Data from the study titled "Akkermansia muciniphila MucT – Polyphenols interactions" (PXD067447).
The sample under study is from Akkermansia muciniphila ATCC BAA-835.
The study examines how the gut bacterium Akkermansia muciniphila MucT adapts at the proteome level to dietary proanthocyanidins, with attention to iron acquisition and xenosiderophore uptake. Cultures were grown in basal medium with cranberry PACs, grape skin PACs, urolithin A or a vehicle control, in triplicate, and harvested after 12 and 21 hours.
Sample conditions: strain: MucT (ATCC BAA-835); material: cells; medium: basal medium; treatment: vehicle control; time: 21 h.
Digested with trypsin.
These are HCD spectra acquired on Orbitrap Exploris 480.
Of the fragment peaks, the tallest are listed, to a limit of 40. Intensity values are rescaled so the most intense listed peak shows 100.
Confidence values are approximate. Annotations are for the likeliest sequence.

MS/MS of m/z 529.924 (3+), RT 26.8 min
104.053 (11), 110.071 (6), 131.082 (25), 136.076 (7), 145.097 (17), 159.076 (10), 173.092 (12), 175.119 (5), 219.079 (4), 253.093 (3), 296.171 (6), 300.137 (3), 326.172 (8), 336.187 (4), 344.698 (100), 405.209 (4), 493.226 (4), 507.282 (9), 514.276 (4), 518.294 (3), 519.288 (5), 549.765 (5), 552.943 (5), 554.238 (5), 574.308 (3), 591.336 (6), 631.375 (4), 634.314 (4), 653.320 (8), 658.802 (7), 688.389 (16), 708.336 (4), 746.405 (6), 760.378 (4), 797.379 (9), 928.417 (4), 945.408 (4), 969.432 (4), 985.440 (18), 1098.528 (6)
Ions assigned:
mz,ion
519.288,y4
634.314,y5
797.379,y6
928.417,y7
985.440,y8
493.226,y8^2+
1098.528,y9
549.765,y9^2+
658.802,y11^2+
708.336,y12^2+
173.092,b2
145.097,a2
104.053,immonium M
136.076,immonium Y
Candidates, best first:
  TAVSMLGMYDDRTK | very high
Mods: none; Bonds covered: 8 of 13; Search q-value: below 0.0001; Source protein: Citrate synthase (Amuc_1572, B2ULK6); Protein positions: 106-119; Neutral mass: 1586.750 Da; Stretches of unproven order: T1-A2, S4-M5, D11-K14
Apparently also in the isolation window: EALDLLSGNK/2 at m/z 530.29, with y4 405.209, y5 518.294, y6 631.375, y7 746.405